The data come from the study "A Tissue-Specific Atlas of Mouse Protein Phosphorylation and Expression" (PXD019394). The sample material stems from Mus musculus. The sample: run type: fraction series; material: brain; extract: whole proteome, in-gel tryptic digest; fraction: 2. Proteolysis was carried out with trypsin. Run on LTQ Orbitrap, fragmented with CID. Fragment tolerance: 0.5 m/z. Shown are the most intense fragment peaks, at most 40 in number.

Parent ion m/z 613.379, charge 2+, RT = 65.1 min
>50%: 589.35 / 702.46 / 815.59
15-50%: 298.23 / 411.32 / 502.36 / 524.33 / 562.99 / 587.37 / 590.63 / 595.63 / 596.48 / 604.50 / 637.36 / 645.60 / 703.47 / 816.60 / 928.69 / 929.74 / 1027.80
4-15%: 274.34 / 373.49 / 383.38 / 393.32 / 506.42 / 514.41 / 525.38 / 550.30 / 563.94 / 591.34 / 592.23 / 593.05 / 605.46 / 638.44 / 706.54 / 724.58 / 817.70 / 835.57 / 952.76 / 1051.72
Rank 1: TPVILISEVVR
How sure: 99%
Other contenders: none found
Mods: none; Calculated monoisotopic mass: 1224.7442 Da; Share of listed intensity explained: 81%; Cleavages seen: 9 of 10; Protein match: Huntingtin (Htt, P42859); Residues: 2669-2679; Taxon: Mus musculus; Observed mass: 1224.743 Da; Order taken from the database: E8-V9
Labelled peaks:
y(2): 274.34
b(3): 298.23
a(4): 383.38
b(4)-18: 393.32
b(4): 411.32
y(4): 502.36
b(5)-18: 506.42
y(9)^2+: 514.41
b(5): 524.33
b(5) 13C: 525.38
y(10)^2+: 562.99
y(5): 589.35
p-18^2+: 604.50
b(6): 637.36
b(6) 13C: 638.44
y(6): 702.46
y(6) 13C: 703.47
b(7)-18: 706.54
b(7): 724.58
y(7): 815.59
y(7) 13C: 816.60
b(8)-18: 835.57
y(8): 928.69
y(8) 13C: 929.74
b(9): 952.76
y(9): 1027.80
b(10): 1051.72